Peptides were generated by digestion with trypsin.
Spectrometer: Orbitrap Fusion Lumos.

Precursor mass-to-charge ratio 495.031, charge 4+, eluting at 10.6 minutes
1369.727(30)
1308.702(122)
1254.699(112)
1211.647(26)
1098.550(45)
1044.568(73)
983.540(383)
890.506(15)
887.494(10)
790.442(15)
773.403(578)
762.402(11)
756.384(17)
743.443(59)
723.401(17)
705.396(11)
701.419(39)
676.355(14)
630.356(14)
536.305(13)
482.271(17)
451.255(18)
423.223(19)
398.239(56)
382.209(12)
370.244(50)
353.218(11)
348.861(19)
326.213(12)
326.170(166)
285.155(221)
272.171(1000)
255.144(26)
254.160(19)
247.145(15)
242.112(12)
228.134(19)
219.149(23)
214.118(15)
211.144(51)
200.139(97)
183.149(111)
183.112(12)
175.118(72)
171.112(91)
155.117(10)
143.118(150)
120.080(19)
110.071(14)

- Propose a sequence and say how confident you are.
  AVNIPLDPLPGHPLRDPR
Est. probability: 99%

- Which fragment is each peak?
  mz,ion
110.071,imm(H)
143.118,a(2)
171.112,b(2)
175.118,y(1)
183.149,IP-CO internal
200.139,NI-CO internal
211.144,IP internal
214.118,VN internal
228.134,NI internal
254.160,y(2)-H2O
255.144,y(2)-NH3
272.171,y(2)
285.155,b(3)
326.170,PLD internal
348.861,y(9)+++
370.244,a(4)
398.239,b(4)
423.223,PLDP internal
482.271,PLRD internal
536.305,PLDPL internal
705.396,b(7)-H2O
723.401,b(7)
790.442,y(14)++
1044.568,y(9)
1254.699,y(11)
1369.727,y(12)

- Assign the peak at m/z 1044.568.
  The ion observed at m/z 1044.568 is y(9). It represents the last 9 residues (PGHPLRDPR), charge 1+.

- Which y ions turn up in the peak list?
  y1, y2, y9, y11, y12 and y14.

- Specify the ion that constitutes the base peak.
  The ion at m/z 272.171 is y(2), corresponding to the last 2 residues (PR), charge 1+.